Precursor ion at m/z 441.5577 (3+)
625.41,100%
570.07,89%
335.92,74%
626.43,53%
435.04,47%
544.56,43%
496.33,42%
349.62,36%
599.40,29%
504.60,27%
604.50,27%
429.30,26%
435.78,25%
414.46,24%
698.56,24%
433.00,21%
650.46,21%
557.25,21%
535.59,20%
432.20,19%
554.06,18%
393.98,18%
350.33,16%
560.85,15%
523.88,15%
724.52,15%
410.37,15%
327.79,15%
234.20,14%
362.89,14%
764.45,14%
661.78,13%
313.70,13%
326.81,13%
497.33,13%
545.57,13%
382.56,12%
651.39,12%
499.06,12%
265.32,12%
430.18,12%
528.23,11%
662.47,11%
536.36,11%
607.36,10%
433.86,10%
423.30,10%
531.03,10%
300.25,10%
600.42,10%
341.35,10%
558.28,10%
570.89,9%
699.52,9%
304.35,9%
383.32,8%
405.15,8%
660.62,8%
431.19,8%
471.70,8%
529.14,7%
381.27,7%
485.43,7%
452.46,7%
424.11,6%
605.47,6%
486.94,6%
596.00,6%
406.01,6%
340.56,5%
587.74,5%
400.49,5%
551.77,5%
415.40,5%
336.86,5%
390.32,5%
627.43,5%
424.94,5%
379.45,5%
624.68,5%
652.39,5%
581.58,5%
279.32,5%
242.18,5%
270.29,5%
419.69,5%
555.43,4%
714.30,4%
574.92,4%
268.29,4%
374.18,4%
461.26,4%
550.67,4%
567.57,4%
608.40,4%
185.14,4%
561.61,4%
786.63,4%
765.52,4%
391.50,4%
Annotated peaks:
381.27 y3
496.33 y4
625.41 y5
724.52 y6
362.89 y6++
570.07 y9++
185.14 b2
341.35 b3
599.40 b5
300.25 b5++
698.56 b6
349.62 b6++
414.46 b7++
544.56 b9-H2O++
435.78 prec-H2O+++
497.33 y4 iso1
600.42 b5 iso1
699.52 b6 iso1
Call: ALREEVEDYAK
Reliability: 99%
Mods: none
Calculated monoisotopic mass: 1321.6514 Da
Precursor error: -0.1 ppm
Share of listed intensity explained: 35%
Bonds covered: 6 of 10
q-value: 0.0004
Residues the ladder does not order: A1-L2, Y9-K11

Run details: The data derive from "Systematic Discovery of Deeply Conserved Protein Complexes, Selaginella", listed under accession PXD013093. The material is from Selaginella moellendorffii. Native extract in Tris/NaCl/NP40 buffer; SEC or triple-column ion exchange (PolyWax, PolyWax, PolyCAT) HPLC fractionation; SP3 or ultrafiltration buffer exchange, reduction/alkylation, trypsin digest, C18 desalting; 75 min data-dependent LC-MS/MS on Orbitrap Fusion/Lumos. Sample details: run type: fraction series; material: green tissue; extract: native protein extract, size exclusion chromatography; fraction: SEC fraction 06. Cleaved with trypsin. Tandem mass spectra were obtained on Orbitrap Fusion Lumos. Fragment masses are of low resolution, good to about 0.5 m/z.